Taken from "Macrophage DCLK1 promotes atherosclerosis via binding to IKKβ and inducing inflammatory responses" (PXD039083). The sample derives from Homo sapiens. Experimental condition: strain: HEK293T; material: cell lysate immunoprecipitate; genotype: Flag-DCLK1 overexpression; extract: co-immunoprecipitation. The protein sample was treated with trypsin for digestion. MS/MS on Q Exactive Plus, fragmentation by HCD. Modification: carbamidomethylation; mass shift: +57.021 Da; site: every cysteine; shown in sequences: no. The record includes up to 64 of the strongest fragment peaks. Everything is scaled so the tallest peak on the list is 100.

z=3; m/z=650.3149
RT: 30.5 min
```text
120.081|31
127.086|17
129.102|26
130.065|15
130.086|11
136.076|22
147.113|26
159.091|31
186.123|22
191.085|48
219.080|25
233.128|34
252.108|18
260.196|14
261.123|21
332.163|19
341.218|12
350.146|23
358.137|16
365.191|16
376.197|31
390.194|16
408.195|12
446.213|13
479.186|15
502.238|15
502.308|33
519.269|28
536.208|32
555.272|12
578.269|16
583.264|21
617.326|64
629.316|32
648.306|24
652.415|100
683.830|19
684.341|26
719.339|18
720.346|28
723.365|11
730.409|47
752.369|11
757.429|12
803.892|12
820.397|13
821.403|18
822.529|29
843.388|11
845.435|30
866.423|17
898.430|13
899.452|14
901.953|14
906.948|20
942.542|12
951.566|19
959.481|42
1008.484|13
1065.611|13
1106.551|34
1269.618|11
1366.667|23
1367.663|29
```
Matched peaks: 617.33 y5; 191.09 a2; 730.41 y6; 959.48 y8; 1106.55 y9; 502.31 y4; 120.08 F immonium; 845.44 y7; 1367.66 y11+i; 519.27 b5-CH4SO; 147.11 y1; 129.10 y1-H2O; 219.08 b2; 1366.67 y11; 136.08 Y immonium; 583.26 b5; 683.83 y11²⁺; 332.16 b3; 365.19 internal LNH; 358.14 internal DNQ; 260.20 y2; 446.21 b4; 555.27 a5; 408.20 internal PYF; 130.09 y1-NH3; 752.37 y12²⁺; 843.39 b7; 1269.62 y10
Proposed sequence: M[+15.9949]ALNHPYFNDLDNQIK (prob. 99%)
Formula: C86H129N23O27S
Theoretical neutral mass: 1947.9149 Da
Mass error: +4.1 ppm
Share of listed intensity explained: 47%
Bond coverage: 13 of 15
Stretches of unproven order: M1-A2, N13-Q14